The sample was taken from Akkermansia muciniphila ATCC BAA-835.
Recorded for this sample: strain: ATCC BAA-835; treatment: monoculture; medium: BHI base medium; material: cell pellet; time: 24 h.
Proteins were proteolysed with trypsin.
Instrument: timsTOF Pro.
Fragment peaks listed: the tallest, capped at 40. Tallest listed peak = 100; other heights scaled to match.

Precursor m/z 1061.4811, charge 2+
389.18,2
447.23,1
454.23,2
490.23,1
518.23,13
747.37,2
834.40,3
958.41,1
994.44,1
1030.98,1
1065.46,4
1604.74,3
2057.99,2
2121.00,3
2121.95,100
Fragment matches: [(389.18, "b4"), (447.23, "y5"), (454.23, "b5-CH4SO"), (490.23, "a5"), (518.23, "b5"), (747.37, "y9"), (834.40, "y10"), (958.41, "b9"), (994.44, "y11"), (1065.46, "y12"), (1604.74, "y17"), (2121.95, "p")]
Assignment: AGM(ox)LEPEDVVAC(cam)SGSGVSGAGR
Certainty: probable
Alternatives: none
Calculated monoisotopic mass: 2120.9467 Da
Precursor error: +0.5 ppm
Share of listed intensity explained: 96%
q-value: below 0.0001
Protein: N-acetyl-gamma-glutamyl-phosphate reductase (argC, B2UKZ6)
Protein's organism: Akkermansia muciniphila
Stretches of unproven order: A1-L4, P6-V9, G14-V17, S18-R22